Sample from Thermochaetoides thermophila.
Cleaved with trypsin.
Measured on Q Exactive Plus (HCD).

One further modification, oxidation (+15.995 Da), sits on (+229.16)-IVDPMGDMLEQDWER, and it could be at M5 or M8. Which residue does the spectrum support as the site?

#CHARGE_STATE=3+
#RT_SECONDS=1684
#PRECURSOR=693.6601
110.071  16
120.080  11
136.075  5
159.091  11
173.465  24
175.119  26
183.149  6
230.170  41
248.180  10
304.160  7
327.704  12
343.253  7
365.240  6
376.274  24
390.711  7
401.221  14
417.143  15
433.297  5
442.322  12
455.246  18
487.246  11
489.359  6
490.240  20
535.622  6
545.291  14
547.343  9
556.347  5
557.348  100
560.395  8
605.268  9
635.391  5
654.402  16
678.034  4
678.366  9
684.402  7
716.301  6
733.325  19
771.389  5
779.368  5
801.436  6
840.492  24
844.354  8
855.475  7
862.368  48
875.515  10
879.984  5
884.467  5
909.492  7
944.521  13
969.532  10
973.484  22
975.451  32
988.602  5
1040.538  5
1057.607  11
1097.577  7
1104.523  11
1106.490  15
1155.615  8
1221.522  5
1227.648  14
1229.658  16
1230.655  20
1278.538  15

Modification site M5, peptide (+229.16)-IVDPM(+15.99)GDMLEQDWER. The observation of b7 at 973.484, y8 at 1106.490 and y10 at 1278.538 is consistent with M5 and inconsistent with M8.

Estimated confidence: high, 99%
Fragment assignments:
175.119 y1
304.160 y2
490.240 y3
605.268 y4
733.325 y5
862.368 y6
975.451 y7
1106.490 y8
1221.522 y9
1278.538 y10
343.253 b1
442.322 b2
557.348 b3
654.402 b4
801.436 b5
973.484 b7
1104.523 b8
716.301 y5-NH3
844.354 y6-H2O
909.492 b7-CH4SO
417.143 internal DPM(+15.99)G
159.091 W immonium
230.170 intact tag
Probably co-isolated: (+229.16)-WEPELAAAIR/2 at m/z 692.89, with b2 545.291, b4 771.389, y8 840.492, b5 884.467, y9 969.532, b8 1097.577